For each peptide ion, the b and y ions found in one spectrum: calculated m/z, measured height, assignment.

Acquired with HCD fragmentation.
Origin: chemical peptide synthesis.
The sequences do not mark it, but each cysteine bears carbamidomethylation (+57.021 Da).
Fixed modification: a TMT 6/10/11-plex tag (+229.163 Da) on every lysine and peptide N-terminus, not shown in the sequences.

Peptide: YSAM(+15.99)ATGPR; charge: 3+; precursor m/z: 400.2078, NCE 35
551.30[999] b3,501.28[989] y5,430.24[649] y4,480.27[609] b2,329.19[440] y3,175.12[240] y1,
648.31[120] y6,272.17[110] y2,324.66[40] y6^2,698.34[20] b4,719.35[10] y7

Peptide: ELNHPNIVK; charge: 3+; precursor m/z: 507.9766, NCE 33
475.34[999] y2,586.34[909] b3,376.28[779] y1,723.40[749] b4,400.27[699] y5^2,588.43[480] y3,
467.75[420] b6^2,702.47[350] y4,362.20[250] b4^2,799.52[220] y5,472.30[130] b2,524.29[130] b7^2,
359.21[80] b1,573.83[40] b8^2,410.73[30] b5^2,351.74[10] y4^2,582.36[10] y8^2

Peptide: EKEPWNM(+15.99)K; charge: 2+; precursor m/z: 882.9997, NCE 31
845.51[999] b3,920.49[519] y5,376.28[330] y1,703.90[290] y7^2,716.47[260] b2,1242.69[220] b6,
1128.65[190] b5,359.21[160] b1,523.31[120] y2,637.35[120] y3,1389.72[100] b7,1406.79[100] y7,
1049.53[80] y6,621.85[70] b6^2,942.57[70] b4

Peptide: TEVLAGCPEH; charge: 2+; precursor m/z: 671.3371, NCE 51
156.08[999] y1,460.26[919] b2,559.33[589] b3,672.41[260] b4,331.22[190] b1,743.45[80] b5,
285.12[60] y2,382.17[40] y3,800.47[40] b6

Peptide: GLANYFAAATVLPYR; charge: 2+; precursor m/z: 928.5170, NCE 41
287.19[999] b1,400.28[689] b2,175.12[669] y1,585.36[609] b4,748.44[480] y6,435.24[470] y3,
471.31[360] b3,895.49[190] b6,966.52[170] b7,1108.61[140] y10,548.32[130] y4,1037.56[110] b8,
961.55[90] y9,890.51[60] y8,647.39[50] y5,819.47[50] y7,338.18[40] y2,1271.68[40] y11,
1209.65[30] b10,1385.72[10] y12,1456.76[10] y13

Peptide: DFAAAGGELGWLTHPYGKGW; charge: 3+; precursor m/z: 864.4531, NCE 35
936.51[999] y6,1118.57[330] b10,948.46[280] b8,676.40[210] y4,468.76[200] y6^2,634.34[180] b4,
839.46[170] y5,705.38[160] b5,345.20[130] b1,563.30[130] b3,819.42[130] b7,1061.55[130] b9,
537.29[100] y7^2,1174.62[80] y8,492.27[70] b2,762.40[70] b6,1073.57[70] y7,1304.65[70] b11,
1417.73[50] b12,1518.78[50] b13,587.81[40] y8^2,619.38[40] y3,828.42[40] b14^2,644.36[30] y9^2,
765.91[30] y11^2,1287.70[30] y9,420.23[20] y5^2,737.40[20] y10^2,822.45[20] y12^2,943.99[10] y15^2,
958.48[10] b16^2,1015.03[10] y17^2

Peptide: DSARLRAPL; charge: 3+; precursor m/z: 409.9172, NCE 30
442.28[999] y8^2,345.20[619] b1,229.15[523] y2,330.19[285] b4^2,432.23[95] b2,569.38[95] y5,
300.19[48] y3,464.78[48] b6^2,503.27[48] b3

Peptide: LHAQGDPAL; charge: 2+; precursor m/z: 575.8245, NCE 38
426.23[999] b6^2,851.46[300] b6,300.19[230] y3,480.31[200] b2,551.35[140] b3,340.21[130] b4^2,
343.25[90] b1,368.72[80] b5^2,474.76[70] b7^2,679.41[50] b4,203.14[40] y2,736.43[30] b5,
510.28[20] b8^2,132.10[10] y1

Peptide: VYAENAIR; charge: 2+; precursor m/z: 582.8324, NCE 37
175.12[999] y1,836.43[619] y7,877.46[589] b6,806.42[579] b5,692.38[509] b4,329.24[470] b1,
473.28[420] y4,563.34[340] b3,492.30[260] b2,673.36[160] y6,990.55[150] b7,288.20[70] y2,
359.24[70] y3,602.33[60] y5

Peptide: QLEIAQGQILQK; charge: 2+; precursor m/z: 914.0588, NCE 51
358.23[999] b1,600.36[639] b3,471.31[370] b2,713.44[130] b4,376.28[120] y1,504.33[60] y2,
784.48[60] b5,617.42[30] y3,912.54[20] b6,969.56[10] b7

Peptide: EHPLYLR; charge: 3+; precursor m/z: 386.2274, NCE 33
359.21[999] b1,451.27[639] y3,496.27[569] b2,331.21[420] y5^2,564.35[380] y4,175.12[340] y1,
248.64[160] b2^2,661.40[120] y5,288.20[110] y2,297.17[40] b3^2,226.14[30] y3^2,353.71[30] b4^2,
435.24[30] b5^2

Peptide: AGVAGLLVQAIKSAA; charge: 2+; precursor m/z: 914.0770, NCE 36
811.52[999] b7,457.30[979] b3,834.03[899] b13^2,869.55[819] b14^2,698.44[759] b6,301.21[619] b1,
528.33[599] b4,789.50[569] y6,358.23[529] b2,910.59[519] b8,585.36[480] b5,917.56[480] y7,
1038.65[460] b9,1129.71[380] y9,1016.63[360] y8,1370.86[280] y12,1299.82[220] y11